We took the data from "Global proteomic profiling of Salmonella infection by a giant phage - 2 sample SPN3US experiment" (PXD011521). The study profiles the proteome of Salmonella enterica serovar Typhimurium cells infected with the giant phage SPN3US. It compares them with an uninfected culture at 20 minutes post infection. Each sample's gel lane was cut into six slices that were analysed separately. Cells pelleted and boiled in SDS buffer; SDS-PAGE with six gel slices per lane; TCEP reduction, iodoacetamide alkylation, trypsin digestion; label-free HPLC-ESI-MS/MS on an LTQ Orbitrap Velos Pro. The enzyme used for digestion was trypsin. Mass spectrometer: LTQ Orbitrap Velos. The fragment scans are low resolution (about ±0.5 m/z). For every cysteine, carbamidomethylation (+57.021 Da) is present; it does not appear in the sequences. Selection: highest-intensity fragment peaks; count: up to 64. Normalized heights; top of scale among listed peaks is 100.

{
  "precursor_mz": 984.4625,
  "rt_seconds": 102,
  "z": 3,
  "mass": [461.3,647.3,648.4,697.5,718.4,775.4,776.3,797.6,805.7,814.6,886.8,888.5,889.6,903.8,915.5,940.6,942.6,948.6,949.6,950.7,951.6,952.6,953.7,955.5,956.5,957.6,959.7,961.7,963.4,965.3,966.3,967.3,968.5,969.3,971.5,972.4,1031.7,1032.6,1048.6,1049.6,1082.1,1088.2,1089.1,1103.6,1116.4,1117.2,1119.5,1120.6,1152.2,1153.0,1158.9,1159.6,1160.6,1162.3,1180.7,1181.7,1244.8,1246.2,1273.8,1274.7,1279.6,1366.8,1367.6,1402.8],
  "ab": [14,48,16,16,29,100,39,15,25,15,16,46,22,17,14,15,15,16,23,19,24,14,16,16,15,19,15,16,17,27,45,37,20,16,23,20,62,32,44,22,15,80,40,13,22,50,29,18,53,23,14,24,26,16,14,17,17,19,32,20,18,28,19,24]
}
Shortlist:
1) (+27.99)-IGLGNFHALVACGGFSYGDVLGAGEGWAK (long shot)
2) IGLGNFHALVACGGFS(+27.99)YGDVLGAGEGWAK (long shot)
Positional isomers that this scan does not fully resolve.
Precursor neutral mass: 2950.366 Da
Labelled peaks for the leading candidate: 461.3 [y4], 647.3 [y6], 718.4 [y7], 775.4 [y8], 888.5 [y9], 1159.6 [y12], 1181.7 [b24^2], 1246.2 [b25^2], 942.6 [y19-H2O^2], 951.6 [y19^2 or b9], 648.4 [y6 isotope], 776.3 [y8 isotope], 889.6 [y9 isotope]